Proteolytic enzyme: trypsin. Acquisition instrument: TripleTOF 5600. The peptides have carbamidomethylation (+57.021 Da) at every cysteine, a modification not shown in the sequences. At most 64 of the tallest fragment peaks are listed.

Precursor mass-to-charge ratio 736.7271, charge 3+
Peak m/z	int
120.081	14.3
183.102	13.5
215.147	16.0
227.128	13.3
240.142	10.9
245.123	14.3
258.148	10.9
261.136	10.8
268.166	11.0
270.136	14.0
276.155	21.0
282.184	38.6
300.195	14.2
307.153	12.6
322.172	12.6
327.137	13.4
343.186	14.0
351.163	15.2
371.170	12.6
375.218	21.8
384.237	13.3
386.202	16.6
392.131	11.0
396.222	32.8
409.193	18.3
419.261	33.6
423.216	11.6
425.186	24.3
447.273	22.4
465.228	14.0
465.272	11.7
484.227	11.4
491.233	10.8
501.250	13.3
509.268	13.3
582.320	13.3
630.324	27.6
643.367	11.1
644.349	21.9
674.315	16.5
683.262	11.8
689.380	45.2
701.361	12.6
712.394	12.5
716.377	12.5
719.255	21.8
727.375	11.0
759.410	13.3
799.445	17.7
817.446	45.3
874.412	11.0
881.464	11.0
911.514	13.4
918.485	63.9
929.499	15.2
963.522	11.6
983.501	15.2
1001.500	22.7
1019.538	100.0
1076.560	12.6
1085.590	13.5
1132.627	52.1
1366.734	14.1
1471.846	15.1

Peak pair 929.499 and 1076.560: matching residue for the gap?
The interval measures 147.061 and matches phenylalanine (F), residue mass 147.068.

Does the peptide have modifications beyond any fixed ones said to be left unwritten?
No modifications to list.

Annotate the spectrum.
  276.155 y2+ +EK
  375.218 y3+ +V
  689.380 y6+ +TNV
  817.446 y7+ +Q
  918.485 y8+ +T
  1019.538 y9+ +T
  1132.627 y10+ +I
  1366.734 y12+ +SF
  881.464 y16++
  300.195 b3+ +LSV
  929.499 b9+
  1076.560 b10+ +F
  258.148 y2-H2O+
  799.445 y7-H2O+
  282.184 b3-H2O+
  911.514 b9-H2O+
  268.166 internal PVA
  386.202 internal VAQS
  396.222 internal PVAQ
  630.324 internal PVAQSF
  120.081 immonium F

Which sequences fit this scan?
LSVFPVAQSFITTQTNVVEK
Conf.: confident, 99%

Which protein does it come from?
Glycerophosphodiester phosphodiesterase GDPDL3 (GDPDL3, Q9SZ11), residues 586 to 605 (shared; other genes: 3).

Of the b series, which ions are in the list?
b3, b9 and b10.